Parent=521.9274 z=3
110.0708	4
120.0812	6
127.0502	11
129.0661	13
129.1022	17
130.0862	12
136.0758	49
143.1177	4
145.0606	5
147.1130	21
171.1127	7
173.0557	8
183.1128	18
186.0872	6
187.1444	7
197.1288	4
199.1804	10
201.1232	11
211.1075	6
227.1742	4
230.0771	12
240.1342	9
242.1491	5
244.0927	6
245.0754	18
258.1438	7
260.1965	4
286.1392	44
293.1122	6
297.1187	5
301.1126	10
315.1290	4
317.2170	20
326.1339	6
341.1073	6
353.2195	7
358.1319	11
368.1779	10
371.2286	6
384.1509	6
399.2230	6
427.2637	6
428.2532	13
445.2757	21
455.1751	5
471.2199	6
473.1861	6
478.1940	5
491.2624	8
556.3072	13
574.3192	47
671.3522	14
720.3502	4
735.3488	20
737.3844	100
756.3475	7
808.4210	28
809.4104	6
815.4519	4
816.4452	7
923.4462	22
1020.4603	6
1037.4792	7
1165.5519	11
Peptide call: GDLLGANDAYEQGLK (confident)
Modified residues: none
Formula: C67H106N18O25
Calculated mass: 1562.7577 Da
Precursor error: +1.7 ppm
Cleavages seen: 12 of 14
Protein match: STI1 domain-containing protein (SMACR_01394, A0A8S8ZUE7)
Position in protein: 86-100
Assigned peaks:
129.0661: internal GA
129.1022: y1-H2O
130.0862: y1-NH3
136.0758: immonium Y
143.1177: internal LG-CO
145.0606: a2
147.1130: y1
171.1127: internal LG
173.0557: b2
186.0872: internal AN
199.1804: internal LL-CO
227.1742: internal LL
230.0771: internal ND
242.1491: internal LGA
258.1438: a3
260.1965: y2
286.1392: b3
293.1122: internal YE
297.1187: internal EQG-H2O
301.1126: internal AND
315.1290: internal EQG
317.2170: y3
371.2286: a4
399.2230: b4
427.2637: y4-H2O
428.2532: y4-NH3
445.2757: y4
478.1940: internal YEQG
556.3072: y5-H2O
574.3192: y5
720.3502: y6-NH3
737.3844: y6
756.3475: b8
808.4210: y7
923.4462: y8
1020.4603: y9-NH3
1037.4792: y9
1165.5519: y11

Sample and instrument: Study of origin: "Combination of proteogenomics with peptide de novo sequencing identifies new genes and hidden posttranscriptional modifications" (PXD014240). This one is from Sordaria macrospora. Experimental condition: strain: R19027 (wild type); genotype: wild type; genome: PRJNA391581; material: mycelium; time: 7 days; medium: BMM liquid medium; method: trypsin digestion, pH 8. Proteolysis: trypsin.